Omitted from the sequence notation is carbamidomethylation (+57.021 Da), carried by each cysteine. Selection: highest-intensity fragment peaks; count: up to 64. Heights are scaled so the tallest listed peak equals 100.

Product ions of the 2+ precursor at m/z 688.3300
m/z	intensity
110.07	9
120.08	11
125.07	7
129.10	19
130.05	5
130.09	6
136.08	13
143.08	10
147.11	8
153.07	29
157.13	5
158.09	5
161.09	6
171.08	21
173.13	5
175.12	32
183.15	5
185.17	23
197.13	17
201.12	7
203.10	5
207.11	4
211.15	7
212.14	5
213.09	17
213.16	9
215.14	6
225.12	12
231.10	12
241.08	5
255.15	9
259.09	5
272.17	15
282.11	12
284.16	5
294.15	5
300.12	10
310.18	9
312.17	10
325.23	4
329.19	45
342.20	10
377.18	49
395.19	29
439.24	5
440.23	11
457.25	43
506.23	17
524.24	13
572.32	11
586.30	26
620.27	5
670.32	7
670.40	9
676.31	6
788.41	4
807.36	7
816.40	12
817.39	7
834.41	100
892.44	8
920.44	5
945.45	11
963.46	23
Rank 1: (-17.03)-QLSTEFTEQGPR 0.99
Mods: cyclisation to pyroglutamate on the N-terminus | Molecular formula: C59H90N16O22 | Matched intensity: 60% | Protein: Cytoplasmic dynein 2 intermediate chain 2 (DYNC2I2, Q96EX3) | Position in protein: 511-522 | Neutral mass: 1374.645 Da
Matched peaks: y7 834.41; y3 329.19; y4 457.25; y1 175.12; b4-18 395.19; y5 586.30; y8 963.46; a2 197.13; int. TE-18 213.09; int. FTEQ 506.23; y2 272.17; b5-18 524.24; int. TE 231.10; b2 225.12; y7-18 816.40; imm F 120.08; y8-18 945.45; y4-17 440.23; y3-17 312.17; y2-17 255.15; y7-17 817.39; int. LS 201.12; y6-17 670.32; a3 284.16; y4-18 439.24; b3-18 294.15; int. TE-28 203.10; int. LS-28 173.13; y1-17 158.09; b2-18 207.11

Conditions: Taxon: Homo sapiens. Tandem mass spectra were obtained by HCD.